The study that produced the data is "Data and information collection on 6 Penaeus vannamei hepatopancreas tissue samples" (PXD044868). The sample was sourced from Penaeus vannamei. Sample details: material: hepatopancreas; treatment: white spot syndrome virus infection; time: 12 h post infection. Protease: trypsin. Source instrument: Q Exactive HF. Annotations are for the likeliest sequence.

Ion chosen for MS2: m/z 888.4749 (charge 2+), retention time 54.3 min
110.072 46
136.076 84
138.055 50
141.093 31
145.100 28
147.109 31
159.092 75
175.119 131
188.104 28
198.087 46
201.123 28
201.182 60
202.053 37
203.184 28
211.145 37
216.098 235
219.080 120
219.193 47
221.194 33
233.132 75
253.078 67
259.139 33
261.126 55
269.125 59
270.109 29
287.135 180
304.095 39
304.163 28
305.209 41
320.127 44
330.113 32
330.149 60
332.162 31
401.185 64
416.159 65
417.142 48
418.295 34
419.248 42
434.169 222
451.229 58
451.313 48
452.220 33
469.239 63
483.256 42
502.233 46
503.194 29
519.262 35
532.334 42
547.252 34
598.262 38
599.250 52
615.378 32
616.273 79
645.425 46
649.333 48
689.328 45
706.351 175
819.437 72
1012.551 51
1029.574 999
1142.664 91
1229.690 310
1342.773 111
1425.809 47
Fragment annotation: 175.119 = y1 +R, 304.163 = y2 +E, 451.229 = y3 +F, 649.333 = y5 +PT, 706.351 = y6 +G, 819.437 = y7 +L, 1029.574 = y9 +PL, 1142.664 = y10 +I, 1229.690 = y11 +S, 1342.773 = y12 +I, 216.098 = b2 +NT, 287.135 = b3 +A, 434.169 = b4 +M(+15.99), 547.252 = b5 +I, 689.328 = y6-NH3, 1012.551 = y9-NH3, 1425.809 = y13-CH4SO, 198.087 = b2-H2O, 269.125 = b3-H2O, 270.109 = b3-NH3, 416.159 = b4-H2O, 417.142 = b4-NH3, 483.256 = b5-CH4SO, 616.273 = b6-H2O, 188.104 = a2, 259.139 = a3, 519.262 = a5, 201.123 = internal IS, 211.145 = internal IP, 219.080 = internal AM(+15.99), 233.132 = internal M(+15.99)I-CO, 261.126 = internal M(+15.99)I, 320.127 = internal TAM(+15.99), 332.162 = internal AM(+15.99)I
Best candidate: NTAM(+15.99)ISIPLLGPTFER
Conf.: 99%
PTMs: oxidation on M4
Monoisotopic mass: 1774.9288 Da
Mass error: +3.7 ppm
Share of listed intensity explained: 73%
Cleavages seen: 12 of 15
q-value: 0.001
Observed mass: 1774.935 Da